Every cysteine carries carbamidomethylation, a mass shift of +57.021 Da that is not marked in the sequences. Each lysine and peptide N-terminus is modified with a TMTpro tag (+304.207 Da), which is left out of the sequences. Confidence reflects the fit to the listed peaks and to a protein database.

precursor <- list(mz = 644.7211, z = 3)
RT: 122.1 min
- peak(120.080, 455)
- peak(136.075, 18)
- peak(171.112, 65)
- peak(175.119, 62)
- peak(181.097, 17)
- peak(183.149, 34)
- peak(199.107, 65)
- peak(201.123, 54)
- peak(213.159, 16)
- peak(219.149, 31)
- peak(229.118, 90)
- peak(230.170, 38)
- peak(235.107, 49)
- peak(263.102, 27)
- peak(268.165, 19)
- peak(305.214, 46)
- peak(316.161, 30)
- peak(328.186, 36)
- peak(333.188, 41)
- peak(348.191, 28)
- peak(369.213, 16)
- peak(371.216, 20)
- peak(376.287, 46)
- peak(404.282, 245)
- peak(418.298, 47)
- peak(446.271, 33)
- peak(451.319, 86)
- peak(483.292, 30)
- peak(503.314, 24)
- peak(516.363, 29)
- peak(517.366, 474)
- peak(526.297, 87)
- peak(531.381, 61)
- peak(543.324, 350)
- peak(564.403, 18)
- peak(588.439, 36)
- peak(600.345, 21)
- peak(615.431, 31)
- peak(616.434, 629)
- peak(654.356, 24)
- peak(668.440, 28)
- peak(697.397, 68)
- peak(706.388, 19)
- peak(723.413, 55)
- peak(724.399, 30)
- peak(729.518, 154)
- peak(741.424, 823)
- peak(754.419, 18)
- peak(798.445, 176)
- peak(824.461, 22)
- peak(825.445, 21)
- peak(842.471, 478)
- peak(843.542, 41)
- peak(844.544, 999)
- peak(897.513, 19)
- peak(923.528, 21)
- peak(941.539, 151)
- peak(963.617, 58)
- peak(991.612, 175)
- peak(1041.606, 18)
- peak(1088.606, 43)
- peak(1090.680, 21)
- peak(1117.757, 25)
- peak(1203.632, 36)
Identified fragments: 175.119 y1+ +R, 333.188 y3+ +GT, 446.271 y4+ +L, 543.324 y5+ +P, 741.424 y7+ +PT, 371.216 y7++, 842.471 y8+ +T, 941.539 y9+ +V, 1088.606 y10+ +F, 1203.632 y11+ +D, 404.282 b1+ +V, 517.366 b2+ +L, 616.434 b3+ +V, 729.518 b4+ +L, 844.544 b5+ +D, 991.612 b6+ +F, 1090.680 b7+ +V, 316.161 y3-NH3+, 526.297 y5-NH3+, 723.413 y7-H2O+, 724.399 y7-NH3+, 824.461 y8-H2O+, 825.445 y8-NH3+, 923.528 y9-H2O+, 376.287 a1+, 588.439 a3+, 963.617 a6+, 171.112 LG internal, 181.097 TP-H2O internal, 199.107 TP internal, 201.123 VT internal, 213.159 LV internal, 229.118 LD internal, 235.107 DF-CO internal, 263.102 DF internal, 268.165 PLG internal, 328.186 VLD internal, 348.191 FVT internal, 369.213 TPLG internal, 120.080 imm F, 305.214 cleaved tag
Putative peptide: VLVLDFVTPTPLGTR [99%]
Theoretical neutral mass: 1931.1416 Da
Error: -0.1 ppm
Protein match: Thioredoxin reductase 1, cytoplasmic (Txnrd1, Q9JMH6)
Protein positions: 152-166
Organism: Mus musculus
Measured neutral mass: 1931.141 Da

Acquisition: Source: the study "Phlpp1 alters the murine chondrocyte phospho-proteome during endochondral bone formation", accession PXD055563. Origin (species): Mus musculus. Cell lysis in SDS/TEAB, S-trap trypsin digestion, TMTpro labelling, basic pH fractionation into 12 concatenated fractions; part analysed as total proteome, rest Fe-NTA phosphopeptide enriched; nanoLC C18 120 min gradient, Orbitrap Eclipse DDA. The sample: material: chondrocytes; extract: total protein (unenriched); fraction: 11. Proteins were subjected to digestion with trypsin.